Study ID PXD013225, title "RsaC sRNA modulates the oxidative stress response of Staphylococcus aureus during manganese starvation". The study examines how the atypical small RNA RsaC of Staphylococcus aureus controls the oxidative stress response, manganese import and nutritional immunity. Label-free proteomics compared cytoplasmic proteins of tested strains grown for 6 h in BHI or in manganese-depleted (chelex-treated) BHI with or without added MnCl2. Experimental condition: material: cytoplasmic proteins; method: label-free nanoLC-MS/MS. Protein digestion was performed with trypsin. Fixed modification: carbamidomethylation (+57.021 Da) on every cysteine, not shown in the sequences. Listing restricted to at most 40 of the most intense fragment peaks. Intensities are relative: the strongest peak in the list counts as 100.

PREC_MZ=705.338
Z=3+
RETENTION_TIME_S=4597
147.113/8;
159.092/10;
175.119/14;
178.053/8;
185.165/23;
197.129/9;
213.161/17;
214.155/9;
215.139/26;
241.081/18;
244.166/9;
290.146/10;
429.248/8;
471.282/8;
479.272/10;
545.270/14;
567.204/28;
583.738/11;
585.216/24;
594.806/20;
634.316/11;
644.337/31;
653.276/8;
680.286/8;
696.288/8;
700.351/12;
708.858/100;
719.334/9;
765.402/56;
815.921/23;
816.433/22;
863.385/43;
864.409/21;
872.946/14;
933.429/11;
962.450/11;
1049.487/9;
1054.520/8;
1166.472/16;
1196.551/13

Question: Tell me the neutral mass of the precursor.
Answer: In daltons, 2112.992, from (m/z − 1.00728) × 3.

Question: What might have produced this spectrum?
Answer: (pyro)-QEENTIEVVRPSDSKEDR
Confidence: very high, 99%
Could also be: none close

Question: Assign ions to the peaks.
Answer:
708.858,y12++
765.402,y13++
644.337,y11++
567.204,b5-H2O
215.139,int. TI
585.216,b5
815.921,y14++
594.806,y10++
241.081,b2
545.270,y9++
175.119,y1
872.946,y15++
700.351,y12-NH3++
634.316,y5
933.429,y8
290.146,y2
197.129,int. TI-H2O
680.286,b6-H2O

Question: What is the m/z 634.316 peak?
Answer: The ion y5 gives the peak at m/z 634.316; it corresponds to the last 5 residues (SKEDR), charge 1+.